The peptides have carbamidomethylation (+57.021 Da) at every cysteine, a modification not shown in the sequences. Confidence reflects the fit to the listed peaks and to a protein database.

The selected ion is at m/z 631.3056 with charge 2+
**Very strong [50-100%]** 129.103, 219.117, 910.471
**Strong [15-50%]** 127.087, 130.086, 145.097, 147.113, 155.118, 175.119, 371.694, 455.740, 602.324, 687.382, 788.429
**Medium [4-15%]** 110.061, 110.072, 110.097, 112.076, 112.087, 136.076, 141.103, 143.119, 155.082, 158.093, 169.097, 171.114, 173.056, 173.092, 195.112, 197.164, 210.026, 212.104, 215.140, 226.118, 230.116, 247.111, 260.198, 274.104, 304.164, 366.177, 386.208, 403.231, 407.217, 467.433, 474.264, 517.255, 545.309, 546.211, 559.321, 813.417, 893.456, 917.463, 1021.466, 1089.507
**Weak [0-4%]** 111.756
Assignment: ATGDETGAK[Formyl]VER
Conf.: very likely
PTMs: formylation on K9; Precursor mass error: +1.6 ppm; Intensity explained: 26%; Bonds covered: 9 of 11; Precursor neutral mass: 1260.597 Da; Stretches of unproven order: A1-T2, G7-A8
Fragment annotation: 175.12 -> y1+, 687.38 -> y6+, 788.43 -> y7+, 145.10 -> a2+, 917.46 -> y8+, 173.09 -> b2+, 274.10 -> internal-TGD, 559.32 -> y4+, 155.08 -> b2-H2O+, 304.16 -> y2+, 386.21 -> y3-NH3+, 403.23 -> y3+, 212.10 -> b3-H2O+, 230.12 -> b3+, 158.09 -> y1-NH3+, 112.09 -> immonium R-NH3

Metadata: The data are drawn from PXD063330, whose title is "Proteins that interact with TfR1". Taxonomy: Homo sapiens. Conditions of this sample: material: cell lysate immunoprecipitate; genotype: stable Flag-TfR1 expression; treatment: anti-Flag pull-down (bait Flag-TfR1); extract: anti-Flag immunoprecipitation, gel-excised tryptic digest. The protease here was trypsin. Instrument = Q Exactive; fragmentation = HCD.